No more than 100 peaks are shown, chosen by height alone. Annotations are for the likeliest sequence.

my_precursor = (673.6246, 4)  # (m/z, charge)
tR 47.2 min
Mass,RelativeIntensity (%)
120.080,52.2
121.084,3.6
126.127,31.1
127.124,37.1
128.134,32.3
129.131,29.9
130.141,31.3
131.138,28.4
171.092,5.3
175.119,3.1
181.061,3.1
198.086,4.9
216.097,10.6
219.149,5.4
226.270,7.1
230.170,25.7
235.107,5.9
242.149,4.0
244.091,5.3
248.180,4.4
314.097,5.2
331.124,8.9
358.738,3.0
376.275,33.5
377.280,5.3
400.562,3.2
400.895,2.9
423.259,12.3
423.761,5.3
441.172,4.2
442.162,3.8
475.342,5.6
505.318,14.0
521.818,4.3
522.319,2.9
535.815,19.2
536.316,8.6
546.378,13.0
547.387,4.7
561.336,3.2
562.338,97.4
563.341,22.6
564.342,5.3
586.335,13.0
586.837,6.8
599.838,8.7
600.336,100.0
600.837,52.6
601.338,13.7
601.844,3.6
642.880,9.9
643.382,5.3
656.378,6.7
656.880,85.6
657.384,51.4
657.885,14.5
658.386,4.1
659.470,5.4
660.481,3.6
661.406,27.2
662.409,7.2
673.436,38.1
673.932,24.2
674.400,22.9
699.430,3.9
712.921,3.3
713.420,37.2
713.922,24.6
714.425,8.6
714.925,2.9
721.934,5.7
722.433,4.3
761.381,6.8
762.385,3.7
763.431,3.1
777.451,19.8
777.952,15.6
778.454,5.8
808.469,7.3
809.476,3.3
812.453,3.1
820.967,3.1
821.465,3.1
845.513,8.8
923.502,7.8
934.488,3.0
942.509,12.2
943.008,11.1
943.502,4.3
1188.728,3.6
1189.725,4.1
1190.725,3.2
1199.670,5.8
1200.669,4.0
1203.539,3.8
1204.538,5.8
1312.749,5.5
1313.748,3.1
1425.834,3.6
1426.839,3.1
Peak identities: 376.275 [y1] | 505.318 [y2] | 562.338 [y3] | 661.406 [y4] | 808.469 [y5] | 923.502 [y6] | 358.738 [b2²⁺] | 845.513 [b3] | 423.259 [b3²⁺] | 535.815 [b5²⁺] | 1199.670 [b6] | 600.336 [b6²⁺] | 1312.749 [b7] | 656.880 [b7²⁺] | 1425.834 [b8] | 713.420 [b8²⁺] | 777.451 [b9²⁺] | 820.967 [b10²⁺] | 942.509 [b12²⁺] | 812.453 [b10-NH3²⁺] | 198.086 [QS-H2O internal] | 216.097 [QS internal] | 242.149 [LQ internal] | 244.091 [QD internal] | 331.124 [SQD internal] | 120.080 [F immonium] | 230.170 [intact tag] | 126.127 [reporter ion] | 127.124 [reporter ion] | 128.134 [reporter ion] | 129.131 [reporter ion] | 130.141 [reporter ion] | 131.138 [reporter ion] | 121.084 [F immonium M+1] | 377.280 [y1 M+1] | 423.761 [b3²⁺ M+1] | 536.316 [b5²⁺ M+1] | 563.341 [y3 M+1] | 564.342 [y3 M+2] | 600.837 [b6²⁺ M+1] | 601.338 [b6²⁺ M+2] | 601.844 [b6²⁺ M+3] | 657.384 [b7²⁺ M+1] | 657.885 [b7²⁺ M+2] | 658.386 [b7²⁺ M+3] | 662.409 [y4 M+1] | 713.922 [b8²⁺ M+1] | 714.425 [b8²⁺ M+2] | 714.925 [b8²⁺ M+3] | 777.952 [b9²⁺ M+1] | 778.454 [b9²⁺ M+2] | 809.476 [y5 M+1] | 821.465 [b10²⁺ M+1] | 943.008 [b12²⁺ M+1] | 943.502 [b12²⁺ M+2] | 1200.669 [b6 M+1] | 1313.748 [b7 M+1] | 1426.839 [b8 M+1]
Top candidate: (+229.16)-K(+229.16)EEPQELLQSQDFVGEK(+229.16)
Confidence in the match: 99%
Elemental formula: C111[13C]12H198N25[15N]3O38; Error: -1.6 ppm; Matched intensity: 79%; From protein: Arginyl-tRNA--protein transferase 1 (ATE1, O95260); Protein positions: 160-176; Observed mass: 2690.469 Da; Order not fixed by the main ion series: K1-E2, P4-Q5

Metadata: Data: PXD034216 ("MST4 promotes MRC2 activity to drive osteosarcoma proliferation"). The biological material was derived from Homo sapiens. Conditions of this sample: strain: SaOS-2; material: osteosarcoma cells; tmt mix: MST4 overexpression and empty vector control, three replicates each. Protease: trypsin. The instrument in this experiment was Orbitrap Fusion; ions were fragmented by HCD.